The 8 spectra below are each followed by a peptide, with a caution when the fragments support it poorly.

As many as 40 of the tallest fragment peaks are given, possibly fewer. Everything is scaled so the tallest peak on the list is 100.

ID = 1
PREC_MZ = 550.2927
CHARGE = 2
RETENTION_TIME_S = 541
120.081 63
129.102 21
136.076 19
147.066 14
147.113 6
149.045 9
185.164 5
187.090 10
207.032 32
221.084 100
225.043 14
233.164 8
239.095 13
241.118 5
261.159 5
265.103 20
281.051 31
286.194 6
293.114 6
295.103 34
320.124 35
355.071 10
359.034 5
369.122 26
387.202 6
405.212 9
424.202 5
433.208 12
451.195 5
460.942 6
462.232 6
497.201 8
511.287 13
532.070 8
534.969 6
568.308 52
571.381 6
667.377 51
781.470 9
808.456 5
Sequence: GDFLVGPP(+15.99)GPK, probability 65%
Labelled peaks:
m/z 120.081: imm. F
m/z 129.102: y1-H2O
m/z 147.113: y1
m/z 320.124: b3
m/z 405.212: a4
m/z 433.208: b4
m/z 511.287: y5
m/z 568.308: y6
m/z 667.377: y7

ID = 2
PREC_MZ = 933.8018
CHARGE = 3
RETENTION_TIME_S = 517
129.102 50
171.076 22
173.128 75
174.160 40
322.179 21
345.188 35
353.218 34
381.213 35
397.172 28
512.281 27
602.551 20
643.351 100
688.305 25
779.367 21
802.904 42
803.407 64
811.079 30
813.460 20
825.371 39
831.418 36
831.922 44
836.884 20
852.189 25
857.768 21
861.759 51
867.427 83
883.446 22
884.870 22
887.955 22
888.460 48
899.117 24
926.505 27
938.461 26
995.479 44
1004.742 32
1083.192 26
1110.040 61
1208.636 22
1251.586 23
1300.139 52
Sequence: SLP(+15.99)GPIGSQGDIGPP(+15.99)GEQGPP(+15.99)GLP(+15.99)GKP(+15.99)GR, probability 35%
Labelled peaks:
m/z 173.128: a2
m/z 322.179: y6++
m/z 345.188: y3
m/z 381.213: internal LP(+15.99)GP
m/z 397.172: internal PP(+15.99)GE
m/z 512.281: y10++
m/z 643.351: y6
m/z 802.904: y16++
m/z 803.407: y16++ 13C
m/z 813.460: y8
m/z 831.418: y17++
m/z 831.922: y17++ 13C
m/z 887.955: y18++
m/z 926.505: y9
m/z 1110.040: y23++
m/z 1208.636: y12
m/z 1300.139: y27++

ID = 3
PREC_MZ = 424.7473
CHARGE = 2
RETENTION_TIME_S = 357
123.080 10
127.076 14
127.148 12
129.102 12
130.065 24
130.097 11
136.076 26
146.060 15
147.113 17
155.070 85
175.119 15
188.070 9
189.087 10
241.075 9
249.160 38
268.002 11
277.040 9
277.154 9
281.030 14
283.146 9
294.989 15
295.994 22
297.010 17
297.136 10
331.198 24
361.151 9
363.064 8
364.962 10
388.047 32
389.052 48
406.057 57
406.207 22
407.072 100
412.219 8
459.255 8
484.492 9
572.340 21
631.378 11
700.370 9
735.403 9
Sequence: LYLQPSK, probability 85%
Modified residues: none | Molecular formula: C40H65N9O11 | Mass error: -0.4 ppm | Protein match: SD07787p (Mipep, Q8T8Q1) | Position in protein: 251-257 | Taxon: Drosophila melanogaster
Labelled peaks:
m/z 129.102: y1-H2O
m/z 136.076: imm. Y
m/z 147.113: y1
m/z 249.160: a2
m/z 277.154: b2
m/z 331.198: y3
m/z 459.255: y4
m/z 572.340: y5
m/z 735.403: y6

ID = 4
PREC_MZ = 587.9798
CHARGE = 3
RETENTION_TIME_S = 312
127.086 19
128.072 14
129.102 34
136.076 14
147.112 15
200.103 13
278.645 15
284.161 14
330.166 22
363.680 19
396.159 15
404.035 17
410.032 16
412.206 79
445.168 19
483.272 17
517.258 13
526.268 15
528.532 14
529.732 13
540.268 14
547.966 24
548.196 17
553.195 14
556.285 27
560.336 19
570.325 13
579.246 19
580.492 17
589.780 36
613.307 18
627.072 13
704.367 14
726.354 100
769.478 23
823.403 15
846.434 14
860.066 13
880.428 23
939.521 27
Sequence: AGATGKP(+15.99)GLLGPP(+15.99)GPP(+15.99)GGGR, probability 35%
Labelled peaks:
m/z 200.103: b3
m/z 278.645: y6++
m/z 284.161: internal P(+15.99)GL
m/z 363.680: y8++
m/z 412.206: y9++
m/z 556.285: y6
m/z 613.307: y7
m/z 726.354: y8
m/z 823.403: y9
m/z 880.428: y10
m/z 939.521: b11

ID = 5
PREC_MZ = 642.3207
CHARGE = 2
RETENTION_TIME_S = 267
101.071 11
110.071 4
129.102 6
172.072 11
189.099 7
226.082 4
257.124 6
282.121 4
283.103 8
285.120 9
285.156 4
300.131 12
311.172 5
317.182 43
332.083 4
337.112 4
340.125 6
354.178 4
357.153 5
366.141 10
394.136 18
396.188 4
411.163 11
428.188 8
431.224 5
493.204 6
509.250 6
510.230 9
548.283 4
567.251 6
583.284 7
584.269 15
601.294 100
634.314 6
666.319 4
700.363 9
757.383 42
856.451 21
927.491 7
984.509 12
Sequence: GNQGAVGVP(+15.99)GNP(+15.99)GK, probability 75%
Labelled peaks:
m/z 101.071: imm. Q
m/z 129.102: y1-H2O
m/z 172.072: b2
m/z 257.124: internal QGA
m/z 282.121: b3-H2O
m/z 283.103: b3-NH3
m/z 285.120: internal P(+15.99)GN
m/z 285.156: internal GAVG
m/z 300.131: b3
m/z 317.182: y3
m/z 340.125: b4-NH3
m/z 357.153: b4
m/z 411.163: b5-NH3
m/z 428.188: b5
m/z 431.224: y4
m/z 509.250: b6-H2O
m/z 510.230: b6-NH3
m/z 567.251: b7-NH3
m/z 601.294: y6
m/z 666.319: b8-NH3
m/z 700.363: y7
m/z 757.383: y8
m/z 856.451: y9
m/z 927.491: y10
m/z 984.509: y11

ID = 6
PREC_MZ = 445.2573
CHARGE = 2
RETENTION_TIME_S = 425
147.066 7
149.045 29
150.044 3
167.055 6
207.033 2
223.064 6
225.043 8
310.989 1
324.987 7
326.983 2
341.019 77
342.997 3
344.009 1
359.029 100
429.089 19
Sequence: LIADLESK picked at isotope +1, probability 40%
Labelled peaks: -

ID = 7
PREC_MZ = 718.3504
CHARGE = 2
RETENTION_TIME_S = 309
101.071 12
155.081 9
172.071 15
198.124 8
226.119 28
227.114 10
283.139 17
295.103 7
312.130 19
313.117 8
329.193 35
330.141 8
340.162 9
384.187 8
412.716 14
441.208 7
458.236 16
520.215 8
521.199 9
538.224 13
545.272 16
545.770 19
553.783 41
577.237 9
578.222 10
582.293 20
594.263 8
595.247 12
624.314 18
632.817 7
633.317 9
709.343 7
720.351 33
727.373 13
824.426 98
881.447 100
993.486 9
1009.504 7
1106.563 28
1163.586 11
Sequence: GNTGPQGPP(+15.99)GVEGPR, probability 70%
Labelled peaks:
m/z 101.071: imm. Q
m/z 155.081: internal GP
m/z 172.071: b2
m/z 198.124: internal PQ-CO
m/z 226.119: internal PQ
m/z 283.139: internal GPQ
m/z 312.130: b4-H2O
m/z 313.117: b4-NH3
m/z 329.193: y3
m/z 330.141: b4
m/z 340.162: internal GPQG
m/z 384.187: internal TGPQ
m/z 412.716: y8++
m/z 441.208: y4-NH3
m/z 458.236: y4
m/z 538.224: b6-NH3
m/z 545.272: y11-NH3++
m/z 545.770: y11-NH3++ 13C
m/z 553.783: y11++
m/z 582.293: y12++
m/z 594.263: b7-H2O
m/z 595.247: b7-NH3
m/z 632.817: y13++
m/z 633.317: y13++ 13C
m/z 709.343: parent-H2O++
m/z 727.373: y7
m/z 824.426: y8
m/z 881.447: y9
m/z 1009.504: y10
m/z 1106.563: y11
m/z 1163.586: y12

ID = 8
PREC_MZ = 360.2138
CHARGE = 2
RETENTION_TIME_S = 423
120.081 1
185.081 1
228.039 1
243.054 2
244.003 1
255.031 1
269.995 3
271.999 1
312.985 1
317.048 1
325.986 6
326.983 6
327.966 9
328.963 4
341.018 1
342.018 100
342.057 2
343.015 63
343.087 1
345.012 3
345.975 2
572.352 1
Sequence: FGAVGLR, probability 50%
Labelled peaks:
m/z 120.081: imm. F
m/z 572.352: y6

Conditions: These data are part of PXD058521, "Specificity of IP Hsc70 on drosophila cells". The material is from Drosophila melanogaster. Sample details: material: cells. Cleaved with trypsin. Acquisition details: instrument Q Exactive HF, fragmentation HCD.